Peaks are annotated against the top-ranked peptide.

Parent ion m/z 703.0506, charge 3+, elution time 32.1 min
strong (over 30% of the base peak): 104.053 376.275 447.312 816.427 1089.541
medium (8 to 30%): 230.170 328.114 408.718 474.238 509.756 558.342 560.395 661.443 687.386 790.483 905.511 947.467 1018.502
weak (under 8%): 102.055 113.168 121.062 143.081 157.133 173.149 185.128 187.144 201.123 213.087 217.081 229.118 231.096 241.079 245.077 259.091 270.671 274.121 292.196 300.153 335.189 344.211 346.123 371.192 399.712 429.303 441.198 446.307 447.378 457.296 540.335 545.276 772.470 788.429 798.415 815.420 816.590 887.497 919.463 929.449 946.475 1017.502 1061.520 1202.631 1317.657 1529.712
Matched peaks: imm(E) = 102.055 | imm(M) = 104.053 | internal AA = 143.081 | internal AL-CO = 157.133 | internal AL = 185.128 | internal LD-CO = 201.123 | internal TE-H2O = 213.087 | internal DE-CO = 217.081 | internal LD = 229.118 | tag ion = 230.170 | internal TE = 231.096 | internal EE-H2O = 241.079 | internal DE = 245.077 | internal EE = 259.091 | internal MAA = 274.121 | internal ALD = 300.153 | internal DET-H2O = 328.114 | b1 = 344.211 | internal DET = 346.123 | internal AALD = 371.192 | y1 = 376.275 | a2 = 429.303 | y2 = 447.312 | b2 = 457.296 | b3-H2O = 540.335 | b3 = 558.342 | y3 = 560.395 | y4 = 661.443 | b4 = 687.386 | y5-H2O = 772.470 | a5 = 788.429 | y5 = 790.483 | b5-H2O = 798.415 | b5 = 816.427 | y6-H2O = 887.497 | y6 = 905.511 | b6-H2O = 929.449 | b6 = 947.467 | b7 = 1018.502 | b8 = 1089.541 | b9 = 1202.631 | b10 = 1317.657
Shortlist: {"(+229.16)-NLTEEMAALDETIAK(+229.16)": "99%"}
PTMs: a TMT 6/10/11-plex tag on the N-terminus and a TMT 6/10/11-plex tag on K15
Elemental formula: C85[13C]8H157N19[15N]2O31S
Backbone bonds with an ion: 14 of 14
Observed mass: 2106.130 Da
Residues whose order the peaks leave open: none

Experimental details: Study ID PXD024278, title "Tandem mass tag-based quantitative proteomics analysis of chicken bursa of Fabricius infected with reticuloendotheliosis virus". The origin of the sample is Gallus gallus. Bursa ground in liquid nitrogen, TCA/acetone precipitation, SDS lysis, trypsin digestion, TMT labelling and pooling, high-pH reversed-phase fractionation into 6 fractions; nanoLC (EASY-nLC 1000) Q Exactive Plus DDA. The peptides come from proteins digested with trypsin. Fragmentation by HCD; spectra measured on Q Exactive Plus.